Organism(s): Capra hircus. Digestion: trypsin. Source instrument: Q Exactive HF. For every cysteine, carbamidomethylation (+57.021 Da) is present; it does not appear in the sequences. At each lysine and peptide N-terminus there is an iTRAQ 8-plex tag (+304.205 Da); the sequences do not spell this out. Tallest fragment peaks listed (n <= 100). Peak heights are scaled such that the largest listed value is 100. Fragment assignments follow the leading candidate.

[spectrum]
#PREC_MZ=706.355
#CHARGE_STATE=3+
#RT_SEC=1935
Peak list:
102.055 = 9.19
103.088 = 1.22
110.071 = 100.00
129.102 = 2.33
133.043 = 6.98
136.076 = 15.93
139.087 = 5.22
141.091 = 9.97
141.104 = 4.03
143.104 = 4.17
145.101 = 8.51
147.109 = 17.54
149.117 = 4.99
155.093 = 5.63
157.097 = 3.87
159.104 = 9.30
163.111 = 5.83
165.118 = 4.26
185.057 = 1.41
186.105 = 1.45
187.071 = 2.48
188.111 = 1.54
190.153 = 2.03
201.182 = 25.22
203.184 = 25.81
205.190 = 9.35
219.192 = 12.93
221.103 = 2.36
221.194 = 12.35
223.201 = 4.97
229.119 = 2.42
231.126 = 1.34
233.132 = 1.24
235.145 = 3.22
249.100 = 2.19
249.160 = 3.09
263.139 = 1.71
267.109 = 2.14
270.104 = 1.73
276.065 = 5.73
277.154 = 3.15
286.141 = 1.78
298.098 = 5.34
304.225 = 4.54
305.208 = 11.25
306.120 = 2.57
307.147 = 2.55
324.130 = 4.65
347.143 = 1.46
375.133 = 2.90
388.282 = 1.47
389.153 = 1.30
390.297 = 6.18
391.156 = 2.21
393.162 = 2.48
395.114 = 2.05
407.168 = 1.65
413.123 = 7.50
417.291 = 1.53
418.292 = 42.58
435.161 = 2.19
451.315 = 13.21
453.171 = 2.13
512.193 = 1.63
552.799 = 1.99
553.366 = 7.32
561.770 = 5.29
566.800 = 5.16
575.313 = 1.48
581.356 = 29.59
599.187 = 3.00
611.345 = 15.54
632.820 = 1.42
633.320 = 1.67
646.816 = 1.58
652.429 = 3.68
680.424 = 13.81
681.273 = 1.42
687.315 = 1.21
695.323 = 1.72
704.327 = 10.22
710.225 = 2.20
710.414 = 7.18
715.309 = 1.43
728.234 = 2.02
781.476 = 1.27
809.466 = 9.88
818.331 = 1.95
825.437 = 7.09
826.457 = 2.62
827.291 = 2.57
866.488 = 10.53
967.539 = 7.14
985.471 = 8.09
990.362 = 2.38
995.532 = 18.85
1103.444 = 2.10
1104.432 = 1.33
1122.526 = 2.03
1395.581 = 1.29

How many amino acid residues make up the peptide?
Residue count: 12.

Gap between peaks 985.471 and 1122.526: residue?
Gap: 137.055 | Match: histidine (H) | Residue mass: 137.059

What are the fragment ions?
451.315 is y1 +K, 611.345 is y2 +C, 710.414 is y3 +V, 825.437 is y4 +D, 985.471 is y5 +C, 1122.526 is y6 +H, 561.770 is y6(2+), 418.292 is b1 +L, 581.356 is b2 +Y, 680.424 is b3 +V, 809.466 is b4 +E, 866.488 is b5 +G, 995.532 is b6 +E, 566.800 is b7(2+) +H, 646.816 is b8(2+) +C, 704.327 is b9(2+) +D, 695.323 is b9-H2O(2+), 390.297 is a1, 553.366 is a2, 652.429 is a3, 781.476 is a4, 967.539 is a6, 187.071 is internal EG, 229.119 is internal VE, 235.145 is internal YV-CO, 263.139 is internal YV, 267.109 is internal EH, 276.065 is internal CD, 286.141 is internal VEG, 298.098 is internal HC, 306.120 is internal GEH-H2O, 324.130 is internal GEH, 375.133 is internal CDV, 413.123 is internal HCD, 453.171 is internal EGEH, 512.193 is internal HCDV, 102.055 is immonium E, 110.071 is immonium H, 133.043 is immonium C(cam), 136.076 is immonium Y, 305.208 is intact tag

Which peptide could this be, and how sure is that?
LYVEGEHCDVCK
ID confidence: 99%
Close rivals: n/a

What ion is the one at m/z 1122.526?
Ion: y6. m/z: 1122.526. Corresponds to the last 6 residues (HCDVCK), charge 1+.

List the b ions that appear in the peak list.
b1, b2, b3, b4, b5, b6, b7, b8 and b9.

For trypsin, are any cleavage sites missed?
Zero missed sites.

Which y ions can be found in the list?
y1, y2, y3, y4, y5 and y6.